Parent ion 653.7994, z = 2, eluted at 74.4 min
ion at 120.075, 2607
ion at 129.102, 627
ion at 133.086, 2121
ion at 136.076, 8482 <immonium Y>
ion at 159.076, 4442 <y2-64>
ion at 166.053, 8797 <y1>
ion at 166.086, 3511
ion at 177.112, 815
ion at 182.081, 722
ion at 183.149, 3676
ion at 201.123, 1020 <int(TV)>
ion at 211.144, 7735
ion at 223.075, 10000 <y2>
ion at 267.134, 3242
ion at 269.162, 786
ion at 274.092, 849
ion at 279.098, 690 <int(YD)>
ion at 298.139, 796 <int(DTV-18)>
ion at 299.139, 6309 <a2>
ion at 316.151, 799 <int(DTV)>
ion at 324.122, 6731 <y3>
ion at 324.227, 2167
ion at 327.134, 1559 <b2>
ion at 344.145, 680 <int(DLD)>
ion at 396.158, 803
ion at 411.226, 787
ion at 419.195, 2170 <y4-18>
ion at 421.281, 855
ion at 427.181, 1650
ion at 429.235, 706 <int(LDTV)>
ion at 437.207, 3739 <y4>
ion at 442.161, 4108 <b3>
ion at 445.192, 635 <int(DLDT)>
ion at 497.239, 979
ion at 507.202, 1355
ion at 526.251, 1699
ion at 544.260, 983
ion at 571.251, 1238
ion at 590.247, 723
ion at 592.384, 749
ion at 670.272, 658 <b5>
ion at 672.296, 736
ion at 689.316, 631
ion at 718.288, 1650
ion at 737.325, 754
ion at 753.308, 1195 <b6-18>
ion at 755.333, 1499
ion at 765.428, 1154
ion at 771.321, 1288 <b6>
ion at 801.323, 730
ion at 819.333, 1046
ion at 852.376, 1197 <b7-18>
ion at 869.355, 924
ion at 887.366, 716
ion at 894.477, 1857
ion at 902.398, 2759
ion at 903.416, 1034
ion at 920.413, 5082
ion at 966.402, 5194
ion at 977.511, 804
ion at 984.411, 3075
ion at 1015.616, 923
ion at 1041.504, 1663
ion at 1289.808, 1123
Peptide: YYDLDTVLTGM[Oxidation] (very strong)
Elemental formula: C58H87N11O21S; Calculated mass: 1305.5799 Da; Bonds covered: 8 of 10; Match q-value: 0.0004; Protein match: Cell division cycle-associated protein 4 (CDCA4, Q9BXL8); Species: Homo sapiens

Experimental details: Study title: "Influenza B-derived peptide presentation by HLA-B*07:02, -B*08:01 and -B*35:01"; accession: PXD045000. Species sampled: Homo sapiens. Sample conditions: strain: C1R.B*35:01; material: B-lymphoblastoid cells; genotype: transfected with HLA-B*35:01; treatment: uninfected; extract: HLA class I peptides immunopurified with W6/32 antibody; fraction: pool 9. Sample preparation did not include digestion with a protease. Instrument for these spectra: Q Exactive.